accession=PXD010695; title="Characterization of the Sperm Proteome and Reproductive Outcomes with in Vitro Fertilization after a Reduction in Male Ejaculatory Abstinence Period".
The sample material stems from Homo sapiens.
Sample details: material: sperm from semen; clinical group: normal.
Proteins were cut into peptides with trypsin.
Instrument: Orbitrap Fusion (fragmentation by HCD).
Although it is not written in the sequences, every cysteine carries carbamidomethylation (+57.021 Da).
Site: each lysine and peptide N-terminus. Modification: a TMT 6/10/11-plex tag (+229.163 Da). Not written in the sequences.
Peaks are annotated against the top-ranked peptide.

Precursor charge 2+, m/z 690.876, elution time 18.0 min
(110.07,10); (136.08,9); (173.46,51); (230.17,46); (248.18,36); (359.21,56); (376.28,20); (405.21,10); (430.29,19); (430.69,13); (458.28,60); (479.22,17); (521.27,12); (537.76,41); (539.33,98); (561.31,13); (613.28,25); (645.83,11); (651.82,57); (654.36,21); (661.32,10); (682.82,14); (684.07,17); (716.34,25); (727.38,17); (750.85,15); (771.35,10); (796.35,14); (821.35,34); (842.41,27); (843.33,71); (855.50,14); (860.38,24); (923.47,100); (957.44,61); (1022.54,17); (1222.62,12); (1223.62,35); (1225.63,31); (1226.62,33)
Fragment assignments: 923.47 y6; 539.33 y2; 458.28 b2; 359.21 b1; 230.17 intact tag; 842.41 b6; 654.36 y3; 376.28 y1; 430.29 a2; 1022.54 y7; 727.38 b5; 136.08 Y immonium
Interpretation: EVPGDDYK - 0.99
Modified residues: only the fixed ones
Chemical formula: C56[13C]8H99N11[15N]2O20
Monoisotopic mass: 1379.7338 Da
Share of listed intensity explained: 41%
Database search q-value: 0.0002
Source protein: Leucine-rich repeat-containing protein 37B (LRRC37B, Q96QE4)
Neutral mass: 1379.737 Da
Order not fixed by the main ion series: P3-D5